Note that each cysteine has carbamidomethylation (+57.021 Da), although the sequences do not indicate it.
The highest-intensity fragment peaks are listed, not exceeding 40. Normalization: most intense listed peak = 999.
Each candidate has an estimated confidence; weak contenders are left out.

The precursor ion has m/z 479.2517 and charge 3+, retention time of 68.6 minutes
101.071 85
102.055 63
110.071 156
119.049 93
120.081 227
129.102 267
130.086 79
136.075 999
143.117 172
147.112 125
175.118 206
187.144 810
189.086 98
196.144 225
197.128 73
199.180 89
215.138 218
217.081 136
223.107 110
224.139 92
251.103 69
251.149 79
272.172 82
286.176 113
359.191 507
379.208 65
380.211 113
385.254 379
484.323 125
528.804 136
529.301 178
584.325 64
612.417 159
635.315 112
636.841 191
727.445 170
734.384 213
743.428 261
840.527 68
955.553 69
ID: YSETDLDKVPLR
Confidence: 0.99
Other contenders: n/a
Modifications: none; Calculated monoisotopic mass: 1434.7355 Da; Source protein: PH and SEC7 domain-containing protein 1 (Psd, Q5DTT2); Species: Mus musculus; Measured neutral mass: 1434.733 Da; Residues the ladder does not order: P10-L11
Ion assignments:
* 136.08 = Y immonium
* 385.25 = y3
* 175.12 = y1
* 636.84 = y11^2
* 529.30 = y9^2 13C
* 727.45 = y6
* 612.42 = y5
* 528.80 = y9^2
* 484.32 = y4
* 223.11 = a2
* 955.55 = y8
* 251.10 = b2
* 840.53 = y7
* 584.33 = y10-18^2
* 102.06 = E immonium

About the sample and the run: The analysed material came from Mus musculus. The sample: material: whole brain; genotype: microglia-specific Grb2 knockout (Cx3cr1-Cre Grb2 fl/fl); health: hydrocephalus. Protein cleavage by trypsin. MS instrument: Q Exactive Plus | fragmentation: HCD.